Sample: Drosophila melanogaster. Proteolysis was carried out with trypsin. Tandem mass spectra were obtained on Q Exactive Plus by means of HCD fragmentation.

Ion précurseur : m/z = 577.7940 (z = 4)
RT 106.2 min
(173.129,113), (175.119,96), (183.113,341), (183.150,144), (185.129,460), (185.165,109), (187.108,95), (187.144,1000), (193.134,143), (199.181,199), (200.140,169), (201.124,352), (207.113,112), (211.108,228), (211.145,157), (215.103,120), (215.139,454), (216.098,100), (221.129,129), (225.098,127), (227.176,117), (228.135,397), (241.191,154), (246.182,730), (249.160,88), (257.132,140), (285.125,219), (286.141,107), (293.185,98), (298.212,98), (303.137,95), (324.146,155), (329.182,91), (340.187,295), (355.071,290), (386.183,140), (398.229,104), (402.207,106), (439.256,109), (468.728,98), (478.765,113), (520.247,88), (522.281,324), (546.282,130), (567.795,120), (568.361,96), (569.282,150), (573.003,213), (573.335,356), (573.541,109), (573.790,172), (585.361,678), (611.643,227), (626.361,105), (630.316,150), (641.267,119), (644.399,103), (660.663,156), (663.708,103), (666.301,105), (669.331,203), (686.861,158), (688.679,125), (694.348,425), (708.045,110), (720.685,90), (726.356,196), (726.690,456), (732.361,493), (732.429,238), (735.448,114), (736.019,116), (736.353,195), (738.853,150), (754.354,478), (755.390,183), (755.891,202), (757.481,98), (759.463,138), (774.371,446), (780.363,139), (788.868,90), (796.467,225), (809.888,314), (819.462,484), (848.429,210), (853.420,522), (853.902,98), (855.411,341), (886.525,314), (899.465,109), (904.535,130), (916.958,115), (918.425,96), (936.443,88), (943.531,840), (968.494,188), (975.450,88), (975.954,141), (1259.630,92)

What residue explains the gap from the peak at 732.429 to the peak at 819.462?
Gap: 87.033 | Match: serine (S) | Residue mass: 87.032

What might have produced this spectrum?
LNTFHWHITDSHSFPLEVK (almost certain, 99%)

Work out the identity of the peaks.
a2 = 200.140; b2-NH3 = 211.108; b2 = 228.135; y2 = 246.182; y5²⁺ = 293.185; b3 = 329.182; PLE internal = 340.187; TFH internal = 386.183; PLEV internal = 439.256; b7²⁺ = 468.728; y8²⁺ = 478.765; y9²⁺ = 522.281; prec-NH3⁴⁺ = 573.541; prec-NH3⁴⁺ iso1 = 573.790; y5 = 585.361; y15³⁺ = 611.643; y11²⁺ = 630.316; y16³⁺ = 660.663; y12²⁺ = 686.861; y17³⁺ = 694.348; y18³⁺ = 732.361; y6 = 732.429; b12-H2O²⁺ = 736.353; y13²⁺ = 755.390; y13²⁺ iso1 = 755.891; b13-NH3²⁺ = 780.363; b13²⁺ = 788.868; y7 = 819.462; y14²⁺ = 848.429; y15²⁺ = 916.958; b7 = 936.443; y11 = 1259.630

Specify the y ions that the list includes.
y2, y5, y6, y7, y8, y9, y11, y12, y13, y14, y15, y16, y17 and y18.